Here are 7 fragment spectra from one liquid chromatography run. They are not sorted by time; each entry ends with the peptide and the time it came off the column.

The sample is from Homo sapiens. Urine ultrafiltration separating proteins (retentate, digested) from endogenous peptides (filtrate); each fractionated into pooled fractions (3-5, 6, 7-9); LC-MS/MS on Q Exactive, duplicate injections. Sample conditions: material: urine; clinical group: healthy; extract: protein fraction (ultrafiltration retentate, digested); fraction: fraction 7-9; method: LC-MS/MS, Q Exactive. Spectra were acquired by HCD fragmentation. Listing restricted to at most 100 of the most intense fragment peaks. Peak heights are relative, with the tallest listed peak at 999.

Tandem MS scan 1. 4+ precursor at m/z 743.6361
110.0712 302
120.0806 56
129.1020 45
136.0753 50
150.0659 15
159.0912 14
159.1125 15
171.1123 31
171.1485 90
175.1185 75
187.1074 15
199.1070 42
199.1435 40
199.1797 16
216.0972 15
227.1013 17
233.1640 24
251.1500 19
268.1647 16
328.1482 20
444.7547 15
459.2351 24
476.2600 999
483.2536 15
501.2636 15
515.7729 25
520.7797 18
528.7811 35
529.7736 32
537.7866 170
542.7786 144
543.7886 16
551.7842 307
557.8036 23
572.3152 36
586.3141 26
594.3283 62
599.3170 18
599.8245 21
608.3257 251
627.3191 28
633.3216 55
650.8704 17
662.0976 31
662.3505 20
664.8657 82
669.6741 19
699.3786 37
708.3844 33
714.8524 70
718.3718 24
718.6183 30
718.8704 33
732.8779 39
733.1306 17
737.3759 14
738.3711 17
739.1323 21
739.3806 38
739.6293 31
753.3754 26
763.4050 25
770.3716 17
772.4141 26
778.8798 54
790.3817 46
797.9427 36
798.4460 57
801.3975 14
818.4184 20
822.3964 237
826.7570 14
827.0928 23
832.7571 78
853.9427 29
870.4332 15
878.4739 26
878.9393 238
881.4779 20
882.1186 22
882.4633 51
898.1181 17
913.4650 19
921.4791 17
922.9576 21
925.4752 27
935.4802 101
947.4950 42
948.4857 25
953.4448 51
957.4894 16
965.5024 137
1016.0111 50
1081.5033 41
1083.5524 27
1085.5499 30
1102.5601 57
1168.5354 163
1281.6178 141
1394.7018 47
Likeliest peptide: TPEPRPSLSHLLSQYYGAGVARDPGFR
P(correct): 0.99
Peak labels: {"175.12": "y1", "476.26": "y4", "818.42": "y7", "633.32": "y12^2+", "714.85": "y13^2+", "778.88": "y14^2+", "822.40": "y15^2+", "878.94": "y16^2+", "669.67": "y18^3+", "882.12": "y24^3+", "957.49": "y26^3+", "718.37": "y26^4+", "199.11": "b2", "328.15": "b3", "878.47": "b8", "965.50": "b9", "483.25": "b9^2+", "1102.56": "b10", "551.78": "b10^2+", "608.33": "b11^2+", "664.87": "b12^2+", "708.38": "b13^2+", "772.41": "b14^2+", "853.94": "b15^2+", "935.48": "b16^2+", "832.76": "b23^3+", "459.24": "y4-17", "801.40": "y7-17", "770.37": "y14-17^2+", "870.43": "y16-17^2+", "947.50": "b9-18", "542.78": "b10-18^2+", "599.32": "b11-18^2+", "699.38": "b13-18^2+", "763.41": "b14-18^2+", "171.11": "a2", "739.13": "precursor-18^4+", "739.38": "precursor-17^4+", "216.10": "int. SQ", "227.10": "int. PE", "251.15": "int. HL", "110.07": "Imm-H", "120.08": "Imm-F", "136.08": "Imm-Y", "718.62": "y26^4+ isotope", "718.87": "y26^4+ 2nd isotope", "739.63": "precursor-17^4+ isotope"}
Elution time: 37.0 minutes

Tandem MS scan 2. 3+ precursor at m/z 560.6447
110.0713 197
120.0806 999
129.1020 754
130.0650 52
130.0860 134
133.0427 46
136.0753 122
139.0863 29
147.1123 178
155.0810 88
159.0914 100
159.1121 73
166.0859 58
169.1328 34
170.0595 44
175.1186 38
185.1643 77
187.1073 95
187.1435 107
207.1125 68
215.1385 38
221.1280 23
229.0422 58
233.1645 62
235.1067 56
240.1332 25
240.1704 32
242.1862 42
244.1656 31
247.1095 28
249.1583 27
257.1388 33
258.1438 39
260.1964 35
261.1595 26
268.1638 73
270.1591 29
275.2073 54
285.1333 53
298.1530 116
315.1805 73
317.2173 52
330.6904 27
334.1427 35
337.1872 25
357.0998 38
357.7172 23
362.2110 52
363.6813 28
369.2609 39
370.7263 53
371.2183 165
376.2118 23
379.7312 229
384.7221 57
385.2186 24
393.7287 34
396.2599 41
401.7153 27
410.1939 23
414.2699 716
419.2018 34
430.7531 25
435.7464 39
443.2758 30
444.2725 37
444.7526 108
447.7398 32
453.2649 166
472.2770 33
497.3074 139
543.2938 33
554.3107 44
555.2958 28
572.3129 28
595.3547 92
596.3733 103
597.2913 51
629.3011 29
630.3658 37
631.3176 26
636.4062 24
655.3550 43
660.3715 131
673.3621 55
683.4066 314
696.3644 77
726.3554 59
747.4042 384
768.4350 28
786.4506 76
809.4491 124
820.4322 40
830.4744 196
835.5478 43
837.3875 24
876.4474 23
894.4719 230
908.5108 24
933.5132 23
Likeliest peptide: KWKETLFSVM[+15.9949]PGLK
P(correct): 0.99
Peak labels: {"147.11": "y1", "260.20": "y2", "317.22": "y3", "159.11": "y3^2+", "414.27": "y4", "660.37": "y6", "330.69": "y6^2+", "747.40": "y7", "894.47": "y8", "447.74": "y8^2+", "315.18": "b2", "443.28": "b3", "572.31": "b4", "673.36": "b5", "337.19": "b5^2+", "786.45": "b6", "393.73": "b6^2+", "933.51": "b7", "129.10": "y1-18", "130.09": "y1-17", "242.19": "y2-18", "396.26": "y4-18", "497.31": "y5-64", "596.37": "y6-64", "683.41": "y7-64", "830.47": "y8-64", "298.15": "b2-17", "554.31": "b4-18", "555.30": "b4-17", "655.36": "b5-18", "768.44": "b6-18", "384.72": "b6-18^2+", "385.22": "b6-17^2+", "155.08": "int. PG", "187.11": "int. SV", "187.14": "int. TL-28", "207.11": "int. FS-28", "215.14": "int. TL", "233.16": "int. LF-28", "235.11": "int. FS", "240.13": "int. KE-18", "247.11": "int. VM[+15.9949]", "258.14": "int. KE", "261.16": "int. LF", "268.16": "int. PGL", "334.14": "int. SVM[+15.9949]", "472.28": "int. KETL", "120.08": "Imm-F", "159.09": "Imm-W"}
Elution time: 32.1 minutes

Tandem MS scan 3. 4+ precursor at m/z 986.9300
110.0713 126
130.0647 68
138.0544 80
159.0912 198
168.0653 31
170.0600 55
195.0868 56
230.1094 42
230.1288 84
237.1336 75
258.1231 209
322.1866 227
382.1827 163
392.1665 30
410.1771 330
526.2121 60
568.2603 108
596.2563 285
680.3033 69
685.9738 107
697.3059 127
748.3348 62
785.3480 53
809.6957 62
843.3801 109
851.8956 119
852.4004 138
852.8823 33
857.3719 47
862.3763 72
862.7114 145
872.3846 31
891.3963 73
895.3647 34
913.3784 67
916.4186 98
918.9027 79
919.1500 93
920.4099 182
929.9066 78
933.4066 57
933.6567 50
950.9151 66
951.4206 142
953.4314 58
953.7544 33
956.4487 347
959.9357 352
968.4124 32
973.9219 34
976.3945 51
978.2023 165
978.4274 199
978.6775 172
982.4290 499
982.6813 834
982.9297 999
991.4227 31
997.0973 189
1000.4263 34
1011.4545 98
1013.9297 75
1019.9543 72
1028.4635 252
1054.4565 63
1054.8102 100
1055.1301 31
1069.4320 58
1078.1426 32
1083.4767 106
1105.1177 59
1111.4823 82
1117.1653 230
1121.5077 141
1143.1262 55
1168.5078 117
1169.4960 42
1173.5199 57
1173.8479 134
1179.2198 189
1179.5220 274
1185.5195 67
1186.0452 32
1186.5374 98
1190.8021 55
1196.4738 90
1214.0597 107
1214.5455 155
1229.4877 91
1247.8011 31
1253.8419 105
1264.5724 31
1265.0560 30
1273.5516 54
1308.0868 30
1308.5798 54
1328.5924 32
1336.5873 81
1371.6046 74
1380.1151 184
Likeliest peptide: GSAGHWTSESSVSGSTGQWHSESGSFRPDSPGSGNARPN
P(correct): 0.90
Peak labels: {"230.11": "y2", "956.45": "y10", "851.90": "y17^2+", "568.26": "y17^3+", "916.42": "y18^2+", "959.94": "y19^2+", "1028.46": "y20^2+", "685.97": "y20^3+", "1121.51": "y21^2+", "1185.52": "y22^2+", "1214.06": "y23^2+", "809.70": "y23^3+", "1264.57": "y24^2+", "843.38": "y24^3+", "1308.09": "y25^2+", "872.38": "y25^3+", "1336.59": "y26^2+", "891.40": "y26^3+", "1380.12": "y27^2+", "920.41": "y27^3+", "953.43": "y28^3+", "982.43": "y29^3+", "1011.45": "y30^3+", "1054.46": "y31^3+", "1083.48": "y32^3+", "1117.17": "y33^3+", "410.18": "b5", "596.26": "b6", "697.31": "b7", "913.38": "b9", "1000.43": "b10", "1273.55": "b13", "1013.93": "b20^2+", "997.10": "b29^3+", "852.40": "y9-17", "950.92": "y19-18^2+", "951.42": "y19-17^2+", "1019.95": "y20-17^2+", "1371.60": "y27-17^2+", "392.17": "b5-18", "895.36": "b9-18", "1069.43": "b11-18", "1168.51": "b12-18", "382.18": "a5", "982.68": "precursor-17^4+", "195.09": "int. GH", "110.07": "Imm-H", "159.09": "Imm-W", "982.93": "precursor-17^4+ isotope", "1308.58": "y25^2+ isotope"}
Elution time: 24.4 minutes

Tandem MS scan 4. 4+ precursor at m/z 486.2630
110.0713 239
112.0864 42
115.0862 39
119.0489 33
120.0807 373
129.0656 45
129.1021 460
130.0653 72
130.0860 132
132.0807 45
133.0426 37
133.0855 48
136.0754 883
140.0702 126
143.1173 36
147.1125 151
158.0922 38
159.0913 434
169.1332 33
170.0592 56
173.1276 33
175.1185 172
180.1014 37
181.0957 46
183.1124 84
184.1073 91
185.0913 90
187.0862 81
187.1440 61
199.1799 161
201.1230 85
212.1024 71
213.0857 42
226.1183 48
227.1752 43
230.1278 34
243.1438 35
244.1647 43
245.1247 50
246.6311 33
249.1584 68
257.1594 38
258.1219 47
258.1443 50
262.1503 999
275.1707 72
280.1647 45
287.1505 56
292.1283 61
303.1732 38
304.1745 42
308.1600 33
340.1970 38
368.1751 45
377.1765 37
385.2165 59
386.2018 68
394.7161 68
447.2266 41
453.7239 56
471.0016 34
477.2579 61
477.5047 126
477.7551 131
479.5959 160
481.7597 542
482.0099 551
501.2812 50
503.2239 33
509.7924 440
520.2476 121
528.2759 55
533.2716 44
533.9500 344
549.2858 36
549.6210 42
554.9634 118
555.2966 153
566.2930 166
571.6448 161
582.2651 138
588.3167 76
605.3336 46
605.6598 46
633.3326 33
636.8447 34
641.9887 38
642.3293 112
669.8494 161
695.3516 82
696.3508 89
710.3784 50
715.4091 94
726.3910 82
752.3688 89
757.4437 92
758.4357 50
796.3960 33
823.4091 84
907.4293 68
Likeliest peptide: QTIYFRDFRPLKDSR
P(correct): 0.99
Peak labels: {"175.12": "y1", "262.15": "y2", "377.18": "y3", "715.41": "y6", "509.79": "y8^2+", "340.20": "y8^3+", "479.60": "y11^3+", "533.95": "y12^3+", "571.64": "y13^3+", "158.09": "y1-17", "245.12": "y2-17", "501.28": "y8-17^2+", "636.84": "y10-17^2+", "212.10": "b2-18", "213.09": "b2-17", "907.43": "b7-17", "453.72": "b7-18^2+", "710.38": "b11-18^2+", "481.76": "precursor-18^4+", "482.01": "precursor-17^4+", "304.17": "int. FR", "582.27": "int. YFRD", "112.09": "Imm-R-17", "120.08": "Imm-F", "136.08": "Imm-Y"}
Elution time: 28.7 minutes

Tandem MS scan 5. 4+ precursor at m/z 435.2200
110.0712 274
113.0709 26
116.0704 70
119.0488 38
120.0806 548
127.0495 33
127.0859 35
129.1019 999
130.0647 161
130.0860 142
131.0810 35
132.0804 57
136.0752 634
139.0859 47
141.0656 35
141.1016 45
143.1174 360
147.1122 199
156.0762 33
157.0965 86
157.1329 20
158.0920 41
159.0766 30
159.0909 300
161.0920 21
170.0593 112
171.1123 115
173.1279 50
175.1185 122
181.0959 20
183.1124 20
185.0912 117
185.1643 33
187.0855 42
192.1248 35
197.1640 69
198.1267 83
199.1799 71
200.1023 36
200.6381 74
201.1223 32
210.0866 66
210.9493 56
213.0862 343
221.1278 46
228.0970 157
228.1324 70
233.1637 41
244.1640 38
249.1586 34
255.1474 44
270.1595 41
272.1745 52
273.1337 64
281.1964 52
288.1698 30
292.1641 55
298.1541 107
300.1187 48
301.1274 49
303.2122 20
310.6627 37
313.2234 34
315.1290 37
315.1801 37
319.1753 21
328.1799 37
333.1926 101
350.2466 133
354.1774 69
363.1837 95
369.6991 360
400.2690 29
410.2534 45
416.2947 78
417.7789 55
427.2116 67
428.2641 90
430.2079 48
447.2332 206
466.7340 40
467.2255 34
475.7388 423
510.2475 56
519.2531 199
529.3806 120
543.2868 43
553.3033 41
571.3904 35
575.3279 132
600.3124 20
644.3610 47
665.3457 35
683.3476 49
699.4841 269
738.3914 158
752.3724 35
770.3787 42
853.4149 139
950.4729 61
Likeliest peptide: KWLDGTSPDYKNWK
P(correct): 0.99
Peak labels: {"147.11": "y1", "333.19": "y2", "447.23": "y3", "575.33": "y4", "288.17": "y4^2+", "738.39": "y5", "369.70": "y5^2+", "853.41": "y6", "427.21": "y6^2+", "950.47": "y7", "475.74": "y7^2+", "519.25": "y8^2+", "315.18": "b2", "158.09": "b2^2+", "428.26": "b3", "543.29": "b4", "600.31": "b5", "129.10": "y1-18", "130.09": "y1-17", "430.21": "y3-17", "466.73": "y7-18^2+", "467.23": "y7-17^2+", "510.25": "y8-18^2+", "298.15": "b2-17", "410.25": "b3-18", "683.35": "b6-18", "770.38": "b7-18", "400.27": "a3", "300.12": "int. SPD", "136.08": "Imm-Y", "159.09": "Imm-W"}
Elution time: 27.8 minutes

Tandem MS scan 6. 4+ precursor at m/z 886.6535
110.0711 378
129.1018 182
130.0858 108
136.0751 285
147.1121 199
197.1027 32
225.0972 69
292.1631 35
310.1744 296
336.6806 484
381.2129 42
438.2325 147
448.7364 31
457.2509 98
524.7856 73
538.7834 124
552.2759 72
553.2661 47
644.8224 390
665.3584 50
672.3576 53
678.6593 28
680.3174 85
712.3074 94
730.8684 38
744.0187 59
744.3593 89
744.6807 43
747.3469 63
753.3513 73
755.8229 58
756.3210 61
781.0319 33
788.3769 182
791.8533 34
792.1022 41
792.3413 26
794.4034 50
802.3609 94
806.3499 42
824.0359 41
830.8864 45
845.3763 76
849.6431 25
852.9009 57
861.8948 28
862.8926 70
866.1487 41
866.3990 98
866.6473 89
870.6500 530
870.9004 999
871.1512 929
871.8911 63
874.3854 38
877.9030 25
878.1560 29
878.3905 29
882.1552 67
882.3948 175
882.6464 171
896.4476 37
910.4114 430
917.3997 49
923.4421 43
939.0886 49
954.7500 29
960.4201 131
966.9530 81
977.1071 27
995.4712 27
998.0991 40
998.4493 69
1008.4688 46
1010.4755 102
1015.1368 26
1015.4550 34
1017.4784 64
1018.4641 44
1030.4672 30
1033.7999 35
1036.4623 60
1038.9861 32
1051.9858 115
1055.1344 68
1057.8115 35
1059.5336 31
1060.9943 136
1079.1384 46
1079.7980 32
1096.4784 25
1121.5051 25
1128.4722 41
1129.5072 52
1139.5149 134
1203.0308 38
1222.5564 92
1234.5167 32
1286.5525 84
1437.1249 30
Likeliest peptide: FRRPDIQYPDATDEDITSHM[+15.9949]ESEELNGAYK
P(correct): 0.99
Peak labels: {"147.11": "y1", "310.17": "y2", "381.21": "y3", "438.23": "y4", "552.28": "y5", "665.36": "y6", "794.40": "y7", "923.44": "y8", "1010.48": "y9", "1139.51": "y10", "1286.55": "y11", "712.31": "y12^2+", "755.82": "y13^2+", "806.35": "y14^2+", "862.89": "y15^2+", "1128.47": "y20^2+", "1234.52": "y22^2+", "672.36": "b5", "336.68": "b5^2+", "457.25": "b7^2+", "538.78": "b8^2+", "644.82": "b10^2+", "730.87": "b12^2+", "788.38": "b13^2+", "852.90": "b14^2+", "910.41": "b15^2+", "966.95": "b16^2+", "1017.48": "b17^2+", "678.66": "b17^3+", "1060.99": "b18^2+", "753.35": "b19^3+", "1203.03": "b20^2+", "802.36": "b20^3+", "845.38": "b21^3+", "874.39": "b22^3+", "917.40": "b23^3+", "960.42": "b24^3+", "1055.13": "b27^3+", "129.10": "y1-18", "130.09": "y1-17", "292.16": "y2-18", "1121.51": "y10-18", "1222.56": "y11-64", "830.89": "y15-64^2+", "1096.48": "y20-64^2+", "448.74": "b7-17^2+", "1059.53": "b8-17", "1008.47": "b17-18^2+", "1051.99": "b18-18^2+", "870.65": "precursor-64^4+", "882.16": "precursor-18^4+", "882.39": "precursor-17^4+", "197.10": "int. SH-28", "225.10": "int. SH", "110.07": "Imm-H", "136.08": "Imm-Y", "756.32": "y13^2+ isotope", "870.90": "precursor-64^4+ isotope", "871.15": "precursor-64^4+ 2nd isotope", "882.65": "precursor-17^4+ isotope"}
Elution time: 27.9 minutes

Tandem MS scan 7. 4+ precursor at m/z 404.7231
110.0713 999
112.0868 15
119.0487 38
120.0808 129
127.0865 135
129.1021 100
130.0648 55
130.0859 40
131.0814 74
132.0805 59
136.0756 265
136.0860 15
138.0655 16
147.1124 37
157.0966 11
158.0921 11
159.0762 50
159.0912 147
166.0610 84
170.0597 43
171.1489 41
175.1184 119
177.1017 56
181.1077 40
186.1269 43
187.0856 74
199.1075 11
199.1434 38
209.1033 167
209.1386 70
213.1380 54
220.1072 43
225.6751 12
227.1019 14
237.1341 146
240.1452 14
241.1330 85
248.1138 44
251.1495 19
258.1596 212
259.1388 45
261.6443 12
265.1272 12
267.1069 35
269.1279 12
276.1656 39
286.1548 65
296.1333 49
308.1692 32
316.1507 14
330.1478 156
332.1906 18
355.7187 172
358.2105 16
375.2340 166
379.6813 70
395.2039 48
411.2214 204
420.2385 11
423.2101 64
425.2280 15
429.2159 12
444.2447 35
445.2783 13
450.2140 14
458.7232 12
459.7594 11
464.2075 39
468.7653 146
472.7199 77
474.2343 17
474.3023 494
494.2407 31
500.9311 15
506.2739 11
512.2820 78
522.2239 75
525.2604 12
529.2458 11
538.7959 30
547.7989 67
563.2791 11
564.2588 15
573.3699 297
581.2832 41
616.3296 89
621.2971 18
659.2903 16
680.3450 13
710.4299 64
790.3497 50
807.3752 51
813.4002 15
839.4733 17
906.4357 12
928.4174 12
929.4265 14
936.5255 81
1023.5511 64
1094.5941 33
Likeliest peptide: VWVHASPEHVVVTR
P(correct): 0.99
Peak labels: {"175.12": "y1", "276.17": "y2", "375.23": "y3", "474.30": "y4", "573.37": "y5", "710.43": "y6", "355.72": "y6^2+", "839.47": "y7", "420.24": "y7^2+", "936.53": "y8", "468.77": "y8^2+", "1023.55": "y9", "512.28": "y9^2+", "1094.59": "y10", "547.80": "y10^2+", "616.33": "y11^2+", "411.22": "y11^3+", "444.24": "y12^3+", "506.27": "y13^3+", "286.15": "b2", "261.64": "b4^2+", "680.35": "b6", "158.09": "y1-17", "259.14": "y2-17", "358.21": "y3-17", "459.76": "y8-18^2+", "538.80": "y10-18^2+", "258.16": "a2", "131.08": "int. AS-28", "159.08": "int. AS", "171.15": "int. VV-28", "181.11": "int. HA-28", "199.11": "int. PE-28", "199.14": "int. VV", "209.10": "int. HA", "209.14": "int. VH-28", "227.10": "int. PE", "237.13": "int. VH", "267.11": "int. EH", "296.13": "int. HAS", "308.17": "int. VHA", "395.20": "int. VHAS", "423.21": "int. WVH", "110.07": "Imm-H", "112.09": "Imm-R-17", "159.09": "Imm-W"}
Elution time: 23.5 minutes